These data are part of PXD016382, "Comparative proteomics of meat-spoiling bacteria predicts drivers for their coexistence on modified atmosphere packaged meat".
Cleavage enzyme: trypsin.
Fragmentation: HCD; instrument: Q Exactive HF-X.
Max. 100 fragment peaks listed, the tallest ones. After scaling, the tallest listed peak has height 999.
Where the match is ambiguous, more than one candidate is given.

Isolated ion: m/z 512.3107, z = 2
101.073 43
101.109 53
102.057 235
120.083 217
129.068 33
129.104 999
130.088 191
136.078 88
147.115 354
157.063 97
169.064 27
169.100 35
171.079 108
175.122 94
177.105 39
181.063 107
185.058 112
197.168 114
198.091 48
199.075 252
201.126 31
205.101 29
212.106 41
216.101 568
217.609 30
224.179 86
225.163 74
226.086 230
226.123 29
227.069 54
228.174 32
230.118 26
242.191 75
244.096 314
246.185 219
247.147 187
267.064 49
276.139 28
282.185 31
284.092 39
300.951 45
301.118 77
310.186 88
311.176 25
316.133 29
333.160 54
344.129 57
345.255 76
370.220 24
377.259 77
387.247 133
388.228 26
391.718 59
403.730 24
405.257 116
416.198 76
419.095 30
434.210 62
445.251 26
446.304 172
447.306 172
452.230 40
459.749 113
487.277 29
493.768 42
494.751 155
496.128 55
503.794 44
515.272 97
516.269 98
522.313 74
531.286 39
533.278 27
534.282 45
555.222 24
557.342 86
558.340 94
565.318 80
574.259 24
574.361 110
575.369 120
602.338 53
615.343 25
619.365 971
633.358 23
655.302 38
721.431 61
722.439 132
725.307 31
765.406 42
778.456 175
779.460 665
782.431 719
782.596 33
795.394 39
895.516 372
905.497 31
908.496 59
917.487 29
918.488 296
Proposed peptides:
#1 KLYPAIYR: very high, 99%
Chemical formula: C50H78N12O11
Calculated mass: 1022.5913 Da
Matched intensity: 27%
Bond coverage: 5 of 7
Protein match: Glucose-6-phosphate 1-dehydrogenase (zwf, A0A1D2LZM3)
Protein positions: 24-31
Taxon: Brochothrix thermosphacta
Measured neutral mass: 1022.607 Da
Order not shown by the fragments: A5-Y7
What each peak is:
y1: 175.12
y4: 522.31
y5: 619.37
y5(2+): 310.19
y6: 782.43
y6(2+): 391.72
y7: 895.52
b2: 242.19
b3: 405.26
y5-17: 602.34
y6-17: 765.41
b2-18: 224.18
b2-17: 225.16
b3-18: 387.25
b3-17: 388.23
a1: 101.11
a3: 377.26
precursor-17(2+): 503.79
int PAI: 282.19
int LYPA: 445.25
Y immonium: 136.08
Another precursor seems to contribute: NEGFQTVVK, charge 2, m/z 511.28; its peaks: y1 147.12, b2 244.10, y2 246.19, b3 301.12, y3 345.26, y4 446.30, y5 574.36, y6 721.43, y7 778.46